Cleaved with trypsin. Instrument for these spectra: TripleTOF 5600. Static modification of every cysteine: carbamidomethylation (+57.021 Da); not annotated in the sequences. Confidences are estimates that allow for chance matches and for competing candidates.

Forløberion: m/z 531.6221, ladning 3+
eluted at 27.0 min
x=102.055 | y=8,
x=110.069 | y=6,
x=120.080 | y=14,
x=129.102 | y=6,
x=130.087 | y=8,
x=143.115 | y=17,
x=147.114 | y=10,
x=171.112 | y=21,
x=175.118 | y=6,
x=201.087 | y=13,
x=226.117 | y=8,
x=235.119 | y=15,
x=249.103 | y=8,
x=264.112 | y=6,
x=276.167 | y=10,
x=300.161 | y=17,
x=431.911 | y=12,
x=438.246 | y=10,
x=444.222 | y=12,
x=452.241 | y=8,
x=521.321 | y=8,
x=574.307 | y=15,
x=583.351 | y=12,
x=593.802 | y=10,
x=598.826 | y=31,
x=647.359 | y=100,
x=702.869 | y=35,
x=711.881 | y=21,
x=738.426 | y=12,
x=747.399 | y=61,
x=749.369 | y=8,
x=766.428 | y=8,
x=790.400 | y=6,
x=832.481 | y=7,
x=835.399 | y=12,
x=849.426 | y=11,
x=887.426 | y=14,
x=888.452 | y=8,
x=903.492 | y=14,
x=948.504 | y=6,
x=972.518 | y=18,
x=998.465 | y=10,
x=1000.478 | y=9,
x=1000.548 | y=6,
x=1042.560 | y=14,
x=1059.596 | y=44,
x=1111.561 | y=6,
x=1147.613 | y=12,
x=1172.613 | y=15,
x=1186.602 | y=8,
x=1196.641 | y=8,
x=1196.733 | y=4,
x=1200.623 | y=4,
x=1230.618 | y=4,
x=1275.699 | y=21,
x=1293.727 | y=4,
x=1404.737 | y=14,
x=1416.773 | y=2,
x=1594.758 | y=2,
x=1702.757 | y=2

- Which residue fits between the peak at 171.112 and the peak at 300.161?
  The gap amounts to 129.049; the matching residue is glutamate (E) at residue mass 129.043.

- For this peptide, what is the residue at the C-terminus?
  Lysine, symbol K.

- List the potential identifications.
  VAEPHGVRPENIFK
Match confidence: firm, 99%
Could also be: nothing close

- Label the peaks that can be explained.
  102.055 immonium E, 110.069 immonium H, 120.080 immonium F, 129.102 y(1)-18, 130.087 y(1)-17, 147.114 y(1), 171.112 b(2), 201.087 internal AE, 235.119 internal PH, 300.161 b(3), 431.911 y(11)^3, 593.802 b(11)^2, 598.826 y(10)^2, 647.359 y(11)^2, 702.869 y(12)-18^2, 711.881 y(12)^2, 747.399 y(6), 903.492 y(7), 1042.560 y(9)-17, 1059.596 y(9), 1186.602 b(11), 1196.641 y(10), 1275.699 y(11)-18, 1293.727 y(11), 1404.737 y(12)-18